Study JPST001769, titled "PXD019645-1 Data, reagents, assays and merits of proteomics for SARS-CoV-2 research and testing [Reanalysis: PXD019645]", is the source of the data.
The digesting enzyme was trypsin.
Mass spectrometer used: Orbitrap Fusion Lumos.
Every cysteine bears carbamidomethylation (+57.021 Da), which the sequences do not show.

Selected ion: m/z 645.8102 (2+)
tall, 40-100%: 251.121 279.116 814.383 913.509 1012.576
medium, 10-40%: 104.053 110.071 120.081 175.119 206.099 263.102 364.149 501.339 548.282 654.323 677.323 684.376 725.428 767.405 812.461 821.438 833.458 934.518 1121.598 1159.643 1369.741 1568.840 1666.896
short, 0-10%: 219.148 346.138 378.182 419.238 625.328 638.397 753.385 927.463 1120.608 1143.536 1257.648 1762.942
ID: FDTIHEEFPR (secure, 99%)
Modified residues: none
Chemical formula: C59H83N15O18
Theoretical neutral mass: 1289.6041 Da
Matched intensity: 29%
Measured neutral mass: 1289.606 Da
Labelled peaks:
110.07,Imm-H
120.08,Imm-F
175.12,y1+
263.10,b2+
346.14,b3-H2O+
364.15,b3+
419.24,y3+
548.28,y4+
677.32,y5+
814.38,y6+
927.46,y7+
1143.54,y9+
Further peaks fit a co-eluting peptide: MFVTSSHLQLK (2+, m/z 645.85): b2+ 279.12, b3+ 378.18, y4+ 501.34, y5+ 638.40, y6+ 725.43, y7+ 812.46, y8+ 913.51, y9+ 1012.58, y10+ 1159.64